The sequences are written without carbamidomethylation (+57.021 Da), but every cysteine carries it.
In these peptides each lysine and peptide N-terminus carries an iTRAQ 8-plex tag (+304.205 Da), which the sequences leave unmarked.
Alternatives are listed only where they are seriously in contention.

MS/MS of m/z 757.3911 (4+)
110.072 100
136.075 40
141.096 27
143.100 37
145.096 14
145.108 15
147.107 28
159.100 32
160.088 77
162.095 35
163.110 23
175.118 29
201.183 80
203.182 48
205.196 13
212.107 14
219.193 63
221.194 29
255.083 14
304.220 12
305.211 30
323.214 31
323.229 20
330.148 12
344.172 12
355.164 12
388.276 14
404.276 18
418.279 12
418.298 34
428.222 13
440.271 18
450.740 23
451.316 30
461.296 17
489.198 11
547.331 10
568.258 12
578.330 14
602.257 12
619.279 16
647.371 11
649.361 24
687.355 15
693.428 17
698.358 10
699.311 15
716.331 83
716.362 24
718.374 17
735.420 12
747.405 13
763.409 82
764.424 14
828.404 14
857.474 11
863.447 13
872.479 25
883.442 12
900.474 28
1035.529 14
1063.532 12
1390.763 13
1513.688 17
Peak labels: imm(H) (110.072), imm(Y) (136.075), y1 (175.118), cleaved tag (305.211), internal TPM (330.148), b1 (418.298), b5 2+ (450.740), b2 (578.330), y6-NH3 (602.257), y6 (619.279), b3 (649.361), y7-NH3 (699.311), y7 (716.331), b4 (763.409), a5 (872.479), b5-NH3 (883.442), b5 (900.474), b6 (1063.532), y10 (1390.763)
Peptide candidates:
  ICANHYITPMMELKPNAGSDR, probability 99%
Theoretical neutral mass: 3025.5397 Da
Cleavages seen: 10 of 20
Protein's organism: Mus musculus
Observed mass: 3025.535 Da
Stretches of unproven order: I7-M11, E12-K14, N16-D20

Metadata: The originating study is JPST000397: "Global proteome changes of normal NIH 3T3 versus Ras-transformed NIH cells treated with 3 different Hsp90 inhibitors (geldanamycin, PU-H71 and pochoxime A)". The biological source of the sample is Mus musculus. The sample: material: cultured fibroblast cells; time: 24 h treatment; medium: DMEM with 10% fetal bovine serum; mixed in run: normal NIH-3T3 and Ras-transformed NIH-3T3 cells treated with vehicle (DMSO), geldanamycin, PU-H71 or pochoxime A. Digested with trypsin. Spectra were acquired on TripleTOF 5600.